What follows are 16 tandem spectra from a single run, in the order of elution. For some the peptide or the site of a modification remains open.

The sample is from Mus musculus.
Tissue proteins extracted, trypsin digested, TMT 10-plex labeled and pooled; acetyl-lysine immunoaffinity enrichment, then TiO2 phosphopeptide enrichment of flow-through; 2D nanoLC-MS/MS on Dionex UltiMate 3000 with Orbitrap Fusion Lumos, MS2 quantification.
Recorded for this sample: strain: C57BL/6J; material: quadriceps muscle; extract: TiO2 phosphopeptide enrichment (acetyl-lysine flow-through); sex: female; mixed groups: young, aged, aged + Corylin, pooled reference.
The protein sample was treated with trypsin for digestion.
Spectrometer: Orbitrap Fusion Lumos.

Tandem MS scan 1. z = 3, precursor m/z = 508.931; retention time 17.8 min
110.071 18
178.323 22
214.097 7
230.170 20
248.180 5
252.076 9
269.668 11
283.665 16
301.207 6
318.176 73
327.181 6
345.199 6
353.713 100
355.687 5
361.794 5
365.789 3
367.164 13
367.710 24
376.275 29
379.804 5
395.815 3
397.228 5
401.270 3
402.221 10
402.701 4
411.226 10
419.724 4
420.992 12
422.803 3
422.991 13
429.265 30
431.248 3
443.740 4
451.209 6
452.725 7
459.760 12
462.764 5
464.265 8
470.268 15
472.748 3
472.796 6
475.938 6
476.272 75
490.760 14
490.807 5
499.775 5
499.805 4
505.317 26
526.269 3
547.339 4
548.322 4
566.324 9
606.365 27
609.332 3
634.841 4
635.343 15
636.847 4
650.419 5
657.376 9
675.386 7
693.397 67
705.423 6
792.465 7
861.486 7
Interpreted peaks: y1 376.275; y2 505.317; y3 606.365; y4 693.397; y5 792.465; b1 301.207; b2 429.265; b3 566.324; b3(2+) 283.665; b4(2+) 367.164; y4-H2O 675.386; y6-H3PO4 861.486; y6-H3PO4(2+) 431.248; y7-H3PO4(2+) 499.775; b4-H3PO4 635.343; b4-H3PO4(2+) 318.176; b5-H3PO4(2+) 367.710; b6-H3PO4(2+) 411.226; b6-H2O(2+) 451.209; b8-H3PO4(2+) 526.269; a2 401.270; precursor-H3PO4(3+) 476.272; Imm-H 110.071; whole tag 230.170
Possible peptides:
- (tmt)-AQHS(ph)VSTEK(tmt)	99%

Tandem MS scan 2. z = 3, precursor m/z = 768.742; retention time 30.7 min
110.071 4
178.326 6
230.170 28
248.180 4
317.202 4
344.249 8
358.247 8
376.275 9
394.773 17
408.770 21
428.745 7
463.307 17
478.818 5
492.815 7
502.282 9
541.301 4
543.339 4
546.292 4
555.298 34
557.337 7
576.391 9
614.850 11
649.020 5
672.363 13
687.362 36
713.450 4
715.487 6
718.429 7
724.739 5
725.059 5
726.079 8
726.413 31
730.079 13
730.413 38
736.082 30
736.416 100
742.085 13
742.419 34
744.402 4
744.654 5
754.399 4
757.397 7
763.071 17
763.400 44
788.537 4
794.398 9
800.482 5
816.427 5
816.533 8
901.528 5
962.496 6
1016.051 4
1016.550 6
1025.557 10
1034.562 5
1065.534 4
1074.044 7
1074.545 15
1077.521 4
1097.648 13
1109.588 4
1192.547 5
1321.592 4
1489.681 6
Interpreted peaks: y1 376.275; y2 463.307; y3 576.391; y4 713.450; y5 800.482; y6 901.528; y8 1097.648; b1 317.202; b3 502.282; b6(2+) 428.745; b9-H3PO4 1109.588; b9-H3PO4(2+) 555.298; precursor-H3PO4(3+) 736.082; precursor-NH3(3+) 763.071; Imm-H 110.071; whole tag 230.170; precursor-NH3(3+)+i 763.400
Possible peptides:
- (tmt)-SANPTRPSS(ph)PVTSHISK(tmt)	85%
- (tmt)-SANPTRPS(ph)SPVTSHISK(tmt)	10%
The fragments leave the site open.

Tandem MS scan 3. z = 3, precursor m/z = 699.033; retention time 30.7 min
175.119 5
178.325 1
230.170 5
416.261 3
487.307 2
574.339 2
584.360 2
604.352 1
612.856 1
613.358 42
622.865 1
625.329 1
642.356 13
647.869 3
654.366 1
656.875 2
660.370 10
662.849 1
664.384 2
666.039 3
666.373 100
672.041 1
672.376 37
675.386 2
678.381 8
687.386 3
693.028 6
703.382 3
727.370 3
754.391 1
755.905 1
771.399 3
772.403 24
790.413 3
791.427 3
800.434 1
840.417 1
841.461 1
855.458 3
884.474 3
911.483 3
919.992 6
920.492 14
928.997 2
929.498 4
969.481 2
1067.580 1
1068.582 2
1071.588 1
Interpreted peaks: y1 175.119; y3 416.261; y5 642.356; y6 771.399; y8(2+) 613.358; b2 487.307; b3 574.339; b4 703.382; b7(2+) 662.849; b8(2+) 727.370; b10(2+) 840.417; y5-NH3 625.329; y8-H2O(2+) 604.352; y9-H3PO4(2+) 647.869; y11-H3PO4(2+) 755.905; b5-H3PO4 772.403; b8-H3PO4(2+) 678.381; b10-H3PO4(2+) 791.427; b11-H3PO4(2+) 855.458; a4 675.386; precursor-H3PO4(3+) 666.373; precursor-H2O(3+) 693.028; internal-PK(tmt)E 584.360; whole tag 230.170
Possible peptides:
- (ac)-SK(tmt)SES(ph)PK(tmt)EPEQLR	99%

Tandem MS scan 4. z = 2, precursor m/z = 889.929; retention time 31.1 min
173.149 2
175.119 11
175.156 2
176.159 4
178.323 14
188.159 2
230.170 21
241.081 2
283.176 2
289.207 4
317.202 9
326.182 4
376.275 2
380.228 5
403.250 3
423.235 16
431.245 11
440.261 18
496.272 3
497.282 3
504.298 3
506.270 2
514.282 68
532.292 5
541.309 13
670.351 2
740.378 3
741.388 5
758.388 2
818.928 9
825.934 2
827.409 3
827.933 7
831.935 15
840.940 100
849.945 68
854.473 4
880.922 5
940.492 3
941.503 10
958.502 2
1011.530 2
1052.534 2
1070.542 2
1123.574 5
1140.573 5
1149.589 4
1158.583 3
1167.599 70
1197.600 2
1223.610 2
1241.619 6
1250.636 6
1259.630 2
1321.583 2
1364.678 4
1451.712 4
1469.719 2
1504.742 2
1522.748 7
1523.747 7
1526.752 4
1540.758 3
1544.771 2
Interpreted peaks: y1 175.119; y4 440.261; y5 541.309; y6 670.351; y7 741.388; y8 854.473; y9 941.503; y10 1070.542; y11 1167.599; b1 317.202; b2 431.245; y3-NH3 326.182; y4-NH3 423.235; y10-H2O 1052.534; y11-H2O 1149.589; y12-H3PO4 1250.636; y13-H3PO4 1364.678; b3-H3PO4 514.282; b5-H3PO4 740.378; b6-H3PO4 827.409; b7-H3PO4 940.492; b8-H3PO4 1011.530; b9-H3PO4 1140.573; b10-H3PO4 1241.619; b10-H2O 1321.583; a1 289.207; a2 403.250; precursor-H3PO4(2+) 840.940; precursor-H2O(2+) 880.922; whole tag 230.170
Possible peptides:
- (tmt)-SNT(ph)PESIAETPPAR	99%

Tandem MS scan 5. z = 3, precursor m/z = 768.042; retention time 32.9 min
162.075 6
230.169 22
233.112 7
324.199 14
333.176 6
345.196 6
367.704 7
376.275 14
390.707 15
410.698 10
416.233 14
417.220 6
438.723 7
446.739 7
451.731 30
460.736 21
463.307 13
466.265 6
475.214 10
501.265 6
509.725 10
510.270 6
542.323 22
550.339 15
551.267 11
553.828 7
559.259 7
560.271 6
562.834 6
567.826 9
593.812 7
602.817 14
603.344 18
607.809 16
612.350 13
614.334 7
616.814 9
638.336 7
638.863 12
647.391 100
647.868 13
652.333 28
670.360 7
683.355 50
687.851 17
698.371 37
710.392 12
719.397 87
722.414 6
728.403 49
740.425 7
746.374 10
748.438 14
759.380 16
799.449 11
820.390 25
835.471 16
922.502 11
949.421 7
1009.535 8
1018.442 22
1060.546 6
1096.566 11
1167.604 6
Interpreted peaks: y1 376.275; y2 463.307; y3 550.339; y4 647.391; y4(2+) 324.199; y5 748.438; y6 835.471; y7 922.502; y8 1009.535; y9 1096.566; y10 1167.604; b1 345.196; b2 416.233; b4 614.334; b7 949.421; b5-H3PO4 683.355; b8-H2O 1018.442; whole tag 230.169
Possible peptides:
- (tmt)-DAPTS(ph)PASVASSSSTPSSK(tmt)	98%

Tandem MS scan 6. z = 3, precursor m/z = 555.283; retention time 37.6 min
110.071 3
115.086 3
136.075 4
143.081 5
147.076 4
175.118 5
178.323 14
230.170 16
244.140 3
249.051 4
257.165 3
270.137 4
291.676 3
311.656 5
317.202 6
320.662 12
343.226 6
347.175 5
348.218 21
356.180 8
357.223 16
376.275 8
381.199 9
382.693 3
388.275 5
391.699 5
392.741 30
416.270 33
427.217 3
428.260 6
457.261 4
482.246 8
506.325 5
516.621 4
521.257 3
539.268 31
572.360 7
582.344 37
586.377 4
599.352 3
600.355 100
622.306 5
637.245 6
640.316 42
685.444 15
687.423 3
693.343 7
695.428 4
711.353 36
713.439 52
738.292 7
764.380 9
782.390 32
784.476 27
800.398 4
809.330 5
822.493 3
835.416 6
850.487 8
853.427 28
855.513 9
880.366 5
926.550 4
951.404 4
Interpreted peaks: y1 175.118; y5 637.245; y6 738.292; y7 809.330; y8 880.366; y9 951.404; b1 317.202; b2 416.270; b4 600.355; b5 713.439; b6 784.476; b7 855.513; b8 926.550; y2-H3PO4 244.140; y3-H3PO4 381.199; y4-H3PO4 482.246; y5-H3PO4 539.268; y5-H3PO4(2+) 270.137; y6-H3PO4 640.316; y6-H3PO4(2+) 320.662; y7-H3PO4 711.353; y7-H3PO4(2+) 356.180; y8-H3PO4 782.390; y8-H3PO4(2+) 391.699; y9-H3PO4 853.427; y9-H3PO4(2+) 427.217; b4-H2O 582.344; b5-H2O 695.428; a2 388.275; a4 572.360; a5 685.444; internal-AA-CO 115.086; internal-AA 143.081; Imm-H 110.071; whole tag 230.170
Possible peptides:
- (tmt)-SVPSIAAATGTHS(ph)R	98%

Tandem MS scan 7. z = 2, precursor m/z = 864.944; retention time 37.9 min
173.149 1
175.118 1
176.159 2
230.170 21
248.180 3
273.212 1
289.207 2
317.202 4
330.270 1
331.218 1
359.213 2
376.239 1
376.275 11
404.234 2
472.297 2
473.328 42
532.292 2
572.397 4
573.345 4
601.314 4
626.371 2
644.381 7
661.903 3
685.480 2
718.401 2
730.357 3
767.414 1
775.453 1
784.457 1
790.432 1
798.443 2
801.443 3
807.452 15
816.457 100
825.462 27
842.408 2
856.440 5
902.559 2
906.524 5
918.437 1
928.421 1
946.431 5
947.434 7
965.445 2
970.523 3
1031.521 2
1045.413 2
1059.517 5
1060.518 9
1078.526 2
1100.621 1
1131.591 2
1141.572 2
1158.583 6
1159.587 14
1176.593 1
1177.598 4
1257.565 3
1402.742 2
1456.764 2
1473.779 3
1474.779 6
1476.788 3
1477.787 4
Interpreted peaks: y1 376.275; y2 473.328; y3 572.397; y4 685.480; b1 317.202; b2 404.234; b3 532.292; b4-H3PO4 601.314; b5-H3PO4 730.357; b7-H3PO4 946.431; b8-H3PO4 1059.517; b9-H3PO4 1158.583; a1 289.207; a2 376.239; whole tag 230.170
Possible peptides:
- (tmt)-SSQS(ph)ESEIVPK(tmt)	65%
- (tmt)-SSQSES(ph)EIVPK(tmt)	35%
The fragments leave the site open.

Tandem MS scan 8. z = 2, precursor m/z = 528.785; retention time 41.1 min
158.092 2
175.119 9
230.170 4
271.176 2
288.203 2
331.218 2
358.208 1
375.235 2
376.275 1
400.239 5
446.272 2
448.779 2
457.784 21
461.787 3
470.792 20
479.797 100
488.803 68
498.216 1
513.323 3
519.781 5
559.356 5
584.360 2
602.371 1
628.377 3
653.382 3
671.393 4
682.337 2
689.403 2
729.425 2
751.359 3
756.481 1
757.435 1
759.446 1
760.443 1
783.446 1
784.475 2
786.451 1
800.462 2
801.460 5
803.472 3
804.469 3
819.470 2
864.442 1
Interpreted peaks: y1 175.119; y2 288.203; y3 375.235; y4 446.272; y5 559.356; b1 331.218; b2 498.216; b4 682.337; y1-NH3 158.092; y2-NH3 271.176; y3-NH3 358.208; y6-H3PO4 628.377; b2-H3PO4 400.239; b3-H3PO4 513.323; b4-H3PO4 584.360; b5-H3PO4 671.393; b5-H2O 751.359; b6-H3PO4 784.475; b6-H2O 864.442; precursor-H3PO4(2+) 479.797; precursor-H2O(2+) 519.781; whole tag 230.170
Possible peptides:
- (tmt)-TS(ph)LASLR	98%

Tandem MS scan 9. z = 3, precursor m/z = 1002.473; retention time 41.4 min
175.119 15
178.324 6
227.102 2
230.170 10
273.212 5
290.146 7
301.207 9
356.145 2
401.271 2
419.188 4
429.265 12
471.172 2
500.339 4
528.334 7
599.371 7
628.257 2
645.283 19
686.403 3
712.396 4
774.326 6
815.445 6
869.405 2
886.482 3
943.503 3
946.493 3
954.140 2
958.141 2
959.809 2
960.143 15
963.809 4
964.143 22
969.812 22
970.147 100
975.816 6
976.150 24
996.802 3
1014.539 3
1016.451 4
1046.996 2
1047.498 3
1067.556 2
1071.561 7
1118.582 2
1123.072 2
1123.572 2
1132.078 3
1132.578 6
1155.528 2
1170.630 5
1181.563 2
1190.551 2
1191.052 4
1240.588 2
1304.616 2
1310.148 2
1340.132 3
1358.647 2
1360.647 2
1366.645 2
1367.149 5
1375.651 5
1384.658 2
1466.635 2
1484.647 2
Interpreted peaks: y1 175.119; y2 290.146; y3 419.188; y5 645.283; y6 774.326; y8 1016.451; b1 301.207; b2 429.265; b3 528.334; b4 599.371; b5 686.403; b6 815.445; b7 886.482; b8 943.503; b9 1014.539; b10 1071.561; b11 1170.630; b13(2+) 712.396; b25(2+) 1358.647; y5-NH3 628.257; y14-H3PO4 1484.647; y16-H3PO4(2+) 869.405; y21-H3PO4(2+) 1046.996; y24-H3PO4(2+) 1190.551; b19-H3PO4(2+) 946.493; b21-H3PO4(2+) 1067.556; b22-H3PO4(2+) 1132.078; b26-H3PO4(2+) 1367.149; a1 273.212; a2 401.271; a3 500.339; precursor-H3PO4(3+) 969.812; precursor-NH3(3+) 996.802; internal-EP 227.102; internal-EEP 356.145; internal-PEED 471.172; whole tag 230.170; y21-H3PO4(2+)+i 1047.498; b22-H3PO4(2+)+i 1132.578; y24-H3PO4(2+)+i 1191.052
Possible peptides:
- (tmt)-AQVASEAGAGVPRPSGASS(ph)LEEPEEDR	50%
- (tmt)-AQVASEAGAGVPRPSGAS(ph)SLEEPEEDR	30%
- (tmt)-AQVASEAGAGVPRPS(ph)GASSLEEPEEDR	20%
The fragments leave the site open.

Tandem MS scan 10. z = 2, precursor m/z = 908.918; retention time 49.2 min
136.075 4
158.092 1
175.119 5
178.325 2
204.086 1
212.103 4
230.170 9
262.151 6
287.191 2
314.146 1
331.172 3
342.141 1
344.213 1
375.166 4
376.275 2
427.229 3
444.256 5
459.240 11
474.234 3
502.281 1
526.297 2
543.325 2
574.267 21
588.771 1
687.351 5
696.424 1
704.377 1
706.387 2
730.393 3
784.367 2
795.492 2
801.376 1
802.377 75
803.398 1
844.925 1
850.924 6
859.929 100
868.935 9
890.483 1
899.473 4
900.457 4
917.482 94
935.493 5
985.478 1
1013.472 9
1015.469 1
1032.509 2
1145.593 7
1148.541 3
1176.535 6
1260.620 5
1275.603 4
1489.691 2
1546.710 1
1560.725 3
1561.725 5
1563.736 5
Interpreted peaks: y1 175.119; y2 262.151; y8 1015.469; b1 287.191; b2 344.213; b3 459.240; b4 574.267; b5 687.351; b6 802.377; b8 1013.472; b9 1176.535; b10 1275.603; y1-NH3 158.092; y3-H3PO4 331.172; y4-H3PO4 444.256; y5-H3PO4 543.325; y6-H3PO4 706.387; y8-H3PO4 917.482; y9-H3PO4 1032.509; y10-H3PO4 1145.593; y11-H3PO4 1260.620; b6-H2O 784.367; a8 985.478; a9 1148.541; precursor-H3PO4(2+) 859.929; internal-PN 212.103; internal-PNY 375.166; internal-PNYV 474.234; Imm-Y 136.075; whole tag 230.170
Possible peptides:
- (tmt)-GGDDLDPNYVLS(ph)SR	95%

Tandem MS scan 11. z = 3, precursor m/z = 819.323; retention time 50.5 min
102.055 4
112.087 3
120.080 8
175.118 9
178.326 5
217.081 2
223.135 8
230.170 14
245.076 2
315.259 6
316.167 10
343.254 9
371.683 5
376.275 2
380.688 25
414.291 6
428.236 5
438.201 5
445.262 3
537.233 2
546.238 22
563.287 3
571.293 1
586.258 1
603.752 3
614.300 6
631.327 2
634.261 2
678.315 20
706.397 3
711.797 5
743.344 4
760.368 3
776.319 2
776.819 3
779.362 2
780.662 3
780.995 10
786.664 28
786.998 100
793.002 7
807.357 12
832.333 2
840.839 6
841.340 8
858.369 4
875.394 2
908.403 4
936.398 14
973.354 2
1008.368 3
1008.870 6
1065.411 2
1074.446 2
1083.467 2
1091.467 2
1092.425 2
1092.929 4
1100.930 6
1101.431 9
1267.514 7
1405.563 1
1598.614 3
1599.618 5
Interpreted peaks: y1 175.118; y4 445.262; y4(2+) 223.135; y6 631.327; y6(2+) 316.167; y7 760.368; y7(2+) 380.688; y8 875.394; y8(2+) 438.201; y10 1091.467; y10(2+) 546.238; y11(2+) 603.752; b1 343.254; b2 414.291; b3 563.287; b4 678.315; b5 807.357; b6 936.398; b7 1083.467; y4-NH3 428.236; y6-NH3 614.300; y7-NH3 743.344; y7-H2O(2+) 371.683; y8-NH3 858.369; y10-NH3 1074.446; y10-H2O(2+) 537.233; y13-H3PO4(2+) 711.797; y14-H3PO4(2+) 776.319; y15-H3PO4(2+) 840.839; y18-H3PO4(2+) 1008.368; b9-H3PO4 1267.514; b12-H3PO4 1598.614; a1 315.259; a5 779.362; a6 908.403; precursor-H3PO4(3+) 786.664; internal-SE 217.081; internal-DE 245.076; Imm-E 102.055; Imm-R-NH3 112.087; Imm-F 120.080; whole tag 230.170; y14-H3PO4(2+)+i 776.819; y15-H3PO4(2+)+i 841.340; y18-H3PO4(2+)+i 1008.870; b12-H3PO4+i 1599.618
Possible peptides:
- (tmt)-IAC(mmts)DEEFS(ph)DSEDEGEGGRR	99%

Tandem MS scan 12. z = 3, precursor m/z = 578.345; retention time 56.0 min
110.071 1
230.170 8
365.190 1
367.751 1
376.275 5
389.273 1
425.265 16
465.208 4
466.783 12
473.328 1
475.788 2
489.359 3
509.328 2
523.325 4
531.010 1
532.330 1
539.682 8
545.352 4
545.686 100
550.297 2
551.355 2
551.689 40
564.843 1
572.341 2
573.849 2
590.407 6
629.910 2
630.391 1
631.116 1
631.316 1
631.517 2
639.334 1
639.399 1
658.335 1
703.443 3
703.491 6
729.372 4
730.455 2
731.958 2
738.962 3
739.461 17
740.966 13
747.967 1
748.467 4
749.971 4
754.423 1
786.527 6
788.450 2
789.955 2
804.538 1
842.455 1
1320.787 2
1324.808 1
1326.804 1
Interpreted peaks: y1 376.275; y2 489.359; y3 590.407; y4 703.491; b2(2+) 367.751; b3(2+) 425.265; y5-H3PO4 786.527; y7-H3PO4(2+) 629.910; b4-H3PO4(2+) 466.783; b5-H3PO4(2+) 523.325; b6-H3PO4(2+) 573.849; b7-H3PO4(2+) 630.391; precursor-H3PO4(3+) 545.686; precursor-H2O(3+) 572.341; whole tag 230.170
Possible peptides:
- (tmt)-FK(tmt)DT(ph)ITLK(tmt)	99%

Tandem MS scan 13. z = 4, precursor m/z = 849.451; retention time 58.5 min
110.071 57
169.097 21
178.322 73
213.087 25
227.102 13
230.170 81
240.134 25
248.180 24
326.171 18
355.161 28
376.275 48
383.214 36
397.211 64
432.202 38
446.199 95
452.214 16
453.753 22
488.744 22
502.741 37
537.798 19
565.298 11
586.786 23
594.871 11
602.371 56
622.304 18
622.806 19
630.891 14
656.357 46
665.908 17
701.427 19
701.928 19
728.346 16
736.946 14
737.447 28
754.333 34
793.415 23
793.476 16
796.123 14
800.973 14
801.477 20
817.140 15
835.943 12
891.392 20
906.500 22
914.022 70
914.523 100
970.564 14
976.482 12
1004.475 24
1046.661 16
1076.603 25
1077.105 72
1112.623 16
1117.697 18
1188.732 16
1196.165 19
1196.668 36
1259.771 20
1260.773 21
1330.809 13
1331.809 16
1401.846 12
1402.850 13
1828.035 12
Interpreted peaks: y1 376.275; y3 602.371; y5 1046.661; y6 1117.697; y7 1188.732; y7(2+) 594.871; y8 1259.771; y9 1330.809; y9(2+) 665.908; y10 1401.846; y10(2+) 701.427; y11(2+) 736.946; y12(2+) 800.973; y14(2+) 914.022; y15(2+) 970.564; y17(2+) 1076.603; y20(2+) 1196.165; b6 754.333; b7 891.392; b7(2+) 446.199; b8 1004.475; b8(2+) 502.741; b10(2+) 586.786; b11(2+) 622.304; b13(2+) 728.346; b6-H3PO4 656.357; b7-H3PO4 793.415; b7-H3PO4(2+) 397.211; b8-H3PO4 906.500; b8-H3PO4(2+) 453.753; b10-H3PO4(2+) 537.798; a8 976.482; internal-PA 169.097; internal-PD 213.087; internal-PE 227.102; internal-PAA 240.134; internal-PDL 326.171; internal-PEQ 355.161; internal-PAAPD 452.214; internal-PAAPDL 565.298; Imm-H 110.071; whole tag 230.170; b11(2+)+i 622.806; y10(2+)+i 701.928; y12(2+)+i 801.477; y14(2+)+i 914.523; y20(2+)+i 1196.668; y8+i 1260.773; y9+i 1331.809; y10+i 1402.850
Possible peptides:
- (tmt)-ASS(ph)AGAHLPAAPDLPEQAAAAAASK(tmt)PEK(tmt)	55%
- (tmt)-AS(ph)SAGAHLPAAPDLPEQAAAAAASK(tmt)PEK(tmt)	45%
The fragments leave the site open.

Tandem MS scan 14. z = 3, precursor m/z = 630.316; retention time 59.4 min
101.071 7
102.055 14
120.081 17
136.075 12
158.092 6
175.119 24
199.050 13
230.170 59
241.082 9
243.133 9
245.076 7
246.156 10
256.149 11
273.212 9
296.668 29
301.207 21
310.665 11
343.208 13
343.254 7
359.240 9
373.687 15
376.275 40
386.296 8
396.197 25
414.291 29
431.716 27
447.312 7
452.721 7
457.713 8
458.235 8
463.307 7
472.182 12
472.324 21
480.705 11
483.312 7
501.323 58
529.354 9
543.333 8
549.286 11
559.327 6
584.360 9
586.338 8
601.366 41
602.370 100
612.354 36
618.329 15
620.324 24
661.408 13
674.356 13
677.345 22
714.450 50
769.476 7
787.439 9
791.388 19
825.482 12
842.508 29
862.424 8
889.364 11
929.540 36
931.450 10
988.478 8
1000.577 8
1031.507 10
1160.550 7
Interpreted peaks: y1 175.119; y2 246.156; y3 359.240; y4 472.324; y5 601.366; y6 714.450; y7 842.508; y8 929.540; y9 1000.577; b6 889.364; y1-NH3 158.092; y7-NH3 825.482; b3-H3PO4 549.286; b4-H3PO4 620.324; b5-H3PO4 677.345; b6-H3PO4 791.388; b7-H3PO4 862.424; Imm-Q 101.071; Imm-E 102.055; Imm-Y 136.075; whole tag 230.170
Possible peptides:
- (tmt)-SYS(ph)AGNASQLELLAR	55%
- (tmt)-S(ph)YSAGNASQLELLAR	40%
The fragments leave the site open.

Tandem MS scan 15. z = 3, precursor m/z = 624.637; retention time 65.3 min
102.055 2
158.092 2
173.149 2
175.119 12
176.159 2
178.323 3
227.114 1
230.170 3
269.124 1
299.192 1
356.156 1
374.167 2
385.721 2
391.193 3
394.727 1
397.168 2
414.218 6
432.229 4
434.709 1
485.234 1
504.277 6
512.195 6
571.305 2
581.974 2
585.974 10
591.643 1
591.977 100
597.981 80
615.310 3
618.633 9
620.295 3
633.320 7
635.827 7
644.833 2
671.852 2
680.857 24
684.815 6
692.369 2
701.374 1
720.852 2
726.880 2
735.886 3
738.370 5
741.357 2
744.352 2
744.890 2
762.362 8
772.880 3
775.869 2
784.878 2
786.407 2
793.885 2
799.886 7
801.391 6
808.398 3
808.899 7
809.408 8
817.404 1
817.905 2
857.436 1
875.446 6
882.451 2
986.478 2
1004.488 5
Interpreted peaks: y1 175.119; y3 391.193; y4 504.277; y5 633.320; y6 762.362; y7 875.446; y8 1004.488; y11(2+) 680.857; y12(2+) 738.370; b1 397.168; b2 512.195; b5(2+) 434.709; b8(2+) 620.295; b9(2+) 684.815; b10(2+) 741.357; b11(2+) 784.878; y1-NH3 158.092; y3-NH3 374.167; y5-H2O 615.310; y6-H2O 744.352; y7-H2O 857.436; y8-H2O 986.478; y11-H2O(2+) 671.852; b2-H3PO4 414.218; b5-H3PO4(2+) 385.721; b8-H3PO4(2+) 571.305; b9-H3PO4(2+) 635.827; b10-H3PO4(2+) 692.369; b11-H3PO4(2+) 735.886; b11-H2O(2+) 775.869; precursor-H3PO4(3+) 591.977; precursor-H2O(3+) 618.633; Imm-E 102.055; whole tag 230.170
Possible peptides:
- (tmt)-S(ph)DLSRELEEISER	99%

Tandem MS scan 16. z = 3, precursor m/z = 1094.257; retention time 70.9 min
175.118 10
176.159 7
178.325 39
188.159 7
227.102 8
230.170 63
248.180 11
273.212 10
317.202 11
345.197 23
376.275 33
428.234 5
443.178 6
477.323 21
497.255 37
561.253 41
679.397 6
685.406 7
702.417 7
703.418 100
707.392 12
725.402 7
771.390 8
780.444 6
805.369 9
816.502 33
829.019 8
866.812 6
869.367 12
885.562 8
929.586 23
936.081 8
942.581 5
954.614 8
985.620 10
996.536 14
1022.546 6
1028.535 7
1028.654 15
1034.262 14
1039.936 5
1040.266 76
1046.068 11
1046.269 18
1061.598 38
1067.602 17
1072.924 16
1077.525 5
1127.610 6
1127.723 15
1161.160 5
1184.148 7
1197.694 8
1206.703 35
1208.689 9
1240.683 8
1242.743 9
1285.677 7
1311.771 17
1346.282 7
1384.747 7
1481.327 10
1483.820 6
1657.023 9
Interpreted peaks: y1 376.275; y2 477.323; y4 703.418; y5 816.502; y6 929.586; y7 1028.654; y8 1127.723; y9 1242.743; y11 1657.023; y11(2+) 829.019; y12(2+) 885.562; y13(2+) 936.081; y14(2+) 985.620; y18(2+) 1206.703; y20(2+) 1311.771; b1 345.197; b5 869.367; b15(2+) 1077.525; y4-H2O 685.406; y18-H2O(2+) 1197.694; y21-H3PO4(2+) 1346.282; b2-CH4SO 428.234; b3-H3PO4 561.253; b5-H3PO4 771.390; b5-CH4SO 805.369; b15-H3PO4(2+) 1028.535; b17-H3PO4(2+) 1127.610; b18-H3PO4(2+) 1184.148; b19-H3PO4(2+) 1240.683; a1 317.202; precursor-H3PO4(3+) 1061.598; precursor-CH4SO(3+) 1072.924; internal-PE 227.102; internal-PESE 443.178; whole tag 230.170
Possible peptides:
- (tmt)-DM(ox)S(ph)PLPESEVTLGK(tmt)DVVILPETK(tmt)	99%